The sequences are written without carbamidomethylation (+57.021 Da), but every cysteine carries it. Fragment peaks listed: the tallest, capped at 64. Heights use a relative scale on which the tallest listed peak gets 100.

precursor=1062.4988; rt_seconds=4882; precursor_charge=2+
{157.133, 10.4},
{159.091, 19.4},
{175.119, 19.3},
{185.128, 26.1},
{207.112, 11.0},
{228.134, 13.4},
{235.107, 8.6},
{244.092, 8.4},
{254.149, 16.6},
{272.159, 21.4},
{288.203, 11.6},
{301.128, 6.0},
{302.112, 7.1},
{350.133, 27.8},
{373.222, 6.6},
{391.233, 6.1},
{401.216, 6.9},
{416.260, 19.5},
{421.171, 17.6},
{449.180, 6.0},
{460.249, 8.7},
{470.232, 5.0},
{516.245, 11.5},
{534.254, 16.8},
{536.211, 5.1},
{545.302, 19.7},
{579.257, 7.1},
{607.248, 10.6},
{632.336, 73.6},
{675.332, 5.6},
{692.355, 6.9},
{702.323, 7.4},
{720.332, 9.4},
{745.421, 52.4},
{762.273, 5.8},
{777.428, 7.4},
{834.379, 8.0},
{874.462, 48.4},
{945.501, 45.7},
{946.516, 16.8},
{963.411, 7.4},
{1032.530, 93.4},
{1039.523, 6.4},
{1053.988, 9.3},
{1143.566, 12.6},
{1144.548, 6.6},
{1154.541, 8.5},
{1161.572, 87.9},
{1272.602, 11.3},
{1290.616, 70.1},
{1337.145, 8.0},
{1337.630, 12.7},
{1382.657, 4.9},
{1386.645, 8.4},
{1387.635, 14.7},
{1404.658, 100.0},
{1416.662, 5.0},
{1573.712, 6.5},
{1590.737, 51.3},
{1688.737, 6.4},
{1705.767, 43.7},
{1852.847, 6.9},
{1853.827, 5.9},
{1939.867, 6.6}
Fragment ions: 175.12 -> y1 +R | 288.20 -> y2 +L | 416.26 -> y3 +Q | 545.30 -> y4 +E | 632.34 -> y5 +S | 745.42 -> y6 +L | 874.46 -> y7 +E | 945.50 -> y8 +A | 1032.53 -> y9 +S | 1161.57 -> y10 +E | 1290.62 -> y11 +E | 1404.66 -> y12 +N | 1590.74 -> y13 +W | 1705.77 -> y14 +D | 1852.85 -> y15 +F | 1939.87 -> y16 +S | 185.13 -> b2 +IA | 272.16 -> b3 +S | 534.25 -> b5 +FD | 720.33 -> b6 +W | 834.38 -> b7 +N | 963.41 -> b8 +E | 1143.57 -> y10-18 | 1144.55 -> y10-17 | 1272.60 -> y11-18 | 1386.65 -> y12-18 | 1387.64 -> y12-17 | 1573.71 -> y13-17 | 1688.74 -> y14-17 | 254.15 -> b3-18 | 401.22 -> b4-18 | 516.25 -> b5-18 | 702.32 -> b6-18 | 157.13 -> a2 | 1053.99 -> prec-17^2 | 207.11 -> internal SF-28 | 235.11 -> internal SF | 244.09 -> internal NE | 301.13 -> internal WN | 302.11 -> internal DW | 350.13 -> internal SFD | 421.17 -> internal ASFD | 449.18 -> internal FDW | 536.21 -> internal SFDW | 159.09 -> imm W
Proposed sequence: IASFDWNEESAELSEQLR
P(correct): 99%
Other possibilities: none found
Monoisotopic mass: 2122.9807 Da
Error: +1.1 ppm
Bond coverage: 16 of 17
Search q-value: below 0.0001
Order not fixed by the main ion series: I1-A2

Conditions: The sample under study is from Nasonia vitripennis. Digest: trypsin. Tandem mass spectra were obtained on Q Exactive HF.